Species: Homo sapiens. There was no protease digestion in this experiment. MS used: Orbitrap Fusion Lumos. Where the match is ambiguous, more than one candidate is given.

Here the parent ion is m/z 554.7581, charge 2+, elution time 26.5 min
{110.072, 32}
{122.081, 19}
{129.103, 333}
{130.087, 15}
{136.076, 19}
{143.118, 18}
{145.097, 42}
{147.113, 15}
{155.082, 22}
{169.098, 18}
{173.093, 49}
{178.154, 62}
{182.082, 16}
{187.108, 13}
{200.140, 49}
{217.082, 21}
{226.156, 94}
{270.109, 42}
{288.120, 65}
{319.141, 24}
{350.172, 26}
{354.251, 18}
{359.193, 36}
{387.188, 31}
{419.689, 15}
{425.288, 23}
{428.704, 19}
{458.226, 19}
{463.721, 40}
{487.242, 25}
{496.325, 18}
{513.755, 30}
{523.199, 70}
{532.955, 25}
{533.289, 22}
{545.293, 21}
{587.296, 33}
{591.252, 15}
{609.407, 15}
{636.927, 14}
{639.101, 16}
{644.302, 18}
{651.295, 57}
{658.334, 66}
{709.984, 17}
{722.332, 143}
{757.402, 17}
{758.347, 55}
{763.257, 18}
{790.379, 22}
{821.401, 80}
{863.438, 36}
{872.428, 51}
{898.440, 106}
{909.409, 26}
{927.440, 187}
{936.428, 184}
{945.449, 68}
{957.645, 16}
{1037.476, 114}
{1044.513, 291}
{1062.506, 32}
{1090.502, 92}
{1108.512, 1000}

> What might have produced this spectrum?
* ATDVAKGM[Oxidation]HY [secure]

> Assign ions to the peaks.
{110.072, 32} [immonium H]
{122.081, 19} [unassigned]
{129.103, 333} [unassigned]
{130.087, 15} [unassigned]
{136.076, 19} [immonium Y]
{143.118, 18} [unassigned]
{145.097, 42} [a2+]
{147.113, 15} [unassigned]
{155.082, 22} [b2-H2O+]
{169.098, 18} [unassigned]
{173.093, 49} [b2+]
{178.154, 62} [unassigned]
{182.082, 16} [y1+]
{187.108, 13} [unassigned]
{200.140, 49} [unassigned]
{217.082, 21} [unassigned]
{226.156, 94} [unassigned]
{270.109, 42} [b3-H2O+]
{288.120, 65} [b3+]
{319.141, 24} [y2+]
{350.172, 26} [unassigned]
{354.251, 18} [unassigned]
{359.193, 36} [a4+]
{387.188, 31} [b4+]
{419.689, 15} [unassigned]
{425.288, 23} [unassigned]
{428.704, 19} [unassigned]
{458.226, 19} [b5+]
{463.721, 40} [unassigned]
{487.242, 25} [unassigned]
{496.325, 18} [unassigned]
{513.755, 30} [unassigned]
{523.199, 70} [y4+]
{532.955, 25} [unassigned]
{533.289, 22} [unassigned]
{545.293, 21} [unassigned]
{587.296, 33} [y5-CH4SO+]
{591.252, 15} [unassigned]
{609.407, 15} [unassigned]
{636.927, 14} [unassigned]
{639.101, 16} [unassigned]
{644.302, 18} [unassigned]
{651.295, 57} [y5+]
{658.334, 66} [y6-CH4SO+]
{709.984, 17} [unassigned]
{722.332, 143} [y6+]
{757.402, 17} [y7-CH4SO+]
{758.347, 55} [unassigned]
{763.257, 18} [unassigned]
{790.379, 22} [b8+]
{821.401, 80} [y7+]
{863.438, 36} [b9-CH4SO+]
{872.428, 51} [y8-CH4SO+]
{898.440, 106} [unassigned]
{909.409, 26} [unassigned]
{927.440, 187} [b9+]
{936.428, 184} [y8+]
{945.449, 68} [unassigned]
{957.645, 16} [unassigned]
{1037.476, 114} [y9+]
{1044.513, 291} [unassigned]
{1062.506, 32} [unassigned]
{1090.502, 92} [unassigned]
{1108.512, 1000} [precursor+]

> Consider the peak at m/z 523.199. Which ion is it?
Identity of m/z 523.199: y4+ - the last 4 residues (GMHY), charge 1+.

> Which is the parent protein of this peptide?
Mitogen-activated protein kinase kinase kinase 20 (MAP3K20, Q9NYL2), residues 111 to 120.

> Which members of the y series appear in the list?
y1, y2, y4, y5, y6, y7, y8 and y9.

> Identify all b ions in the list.
b2, b3, b4, b5, b8 and b9.